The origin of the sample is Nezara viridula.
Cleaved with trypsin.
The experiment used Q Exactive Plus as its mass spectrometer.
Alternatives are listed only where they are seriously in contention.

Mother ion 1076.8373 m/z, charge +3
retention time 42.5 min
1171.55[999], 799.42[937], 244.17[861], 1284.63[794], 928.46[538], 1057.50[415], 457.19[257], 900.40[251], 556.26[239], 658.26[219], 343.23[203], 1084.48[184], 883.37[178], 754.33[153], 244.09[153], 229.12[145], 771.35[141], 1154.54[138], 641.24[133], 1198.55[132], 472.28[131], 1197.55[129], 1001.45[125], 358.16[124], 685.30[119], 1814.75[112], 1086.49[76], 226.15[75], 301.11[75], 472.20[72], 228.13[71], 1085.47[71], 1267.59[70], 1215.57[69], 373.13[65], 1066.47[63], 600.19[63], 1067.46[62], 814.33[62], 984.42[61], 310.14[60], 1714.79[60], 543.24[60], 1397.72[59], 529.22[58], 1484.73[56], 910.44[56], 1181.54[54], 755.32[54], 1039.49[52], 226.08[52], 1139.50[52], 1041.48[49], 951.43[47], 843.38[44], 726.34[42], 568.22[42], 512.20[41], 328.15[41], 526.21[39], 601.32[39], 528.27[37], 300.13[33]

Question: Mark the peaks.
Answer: 244.17 y2 +PK | 343.23 y3 +V | 472.28 y4 +E | 601.32 y5 +E | 799.42 y7 +PT | 928.46 y8 +E | 1057.50 y9 +E | 1171.55 y10 +N | 1284.63 y11 +I | 1397.72 y12 +I | 1484.73 y13 +S | 1714.79 y15 +DD | 229.12 b2 +DI | 358.16 b3 +E | 472.20 b4 +N | 529.22 b5 +G | 658.26 b6 +E | 771.35 b7 +L | 900.40 b8 +E | 1001.45 b9 +T | 1215.57 b11 +TL | 226.15 y2-H2O | 910.44 y8-H2O | 1039.49 y9-H2O | 1267.59 y11-NH3 | 512.20 b5-NH3 | 641.24 b6-NH3 | 754.33 b7-NH3 | 883.37 b8-NH3 | 984.42 b9-NH3 | 1084.48 b10-H2O | 1085.47 b10-NH3 | 1197.55 b11-H2O | 1198.55 b11-NH3 | 1814.75 b17-NH3 | 226.08 int. EN-H2O | 228.13 int. LN | 244.09 int. EN | 300.13 int. NGQ | 301.11 int. ENG | 310.14 int. EPT-H2O | 328.15 int. EPT | 373.13 int. NEE | 457.19 int. EEPT | 556.26 int. PTEEV

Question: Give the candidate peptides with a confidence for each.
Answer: DIENGELETTLNGQDDSIINEEPTEEVPK
Estimated confidence: 99%

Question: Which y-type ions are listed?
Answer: y2, y3, y4, y5, y7, y8, y9, y10, y11, y12, y13 and y15.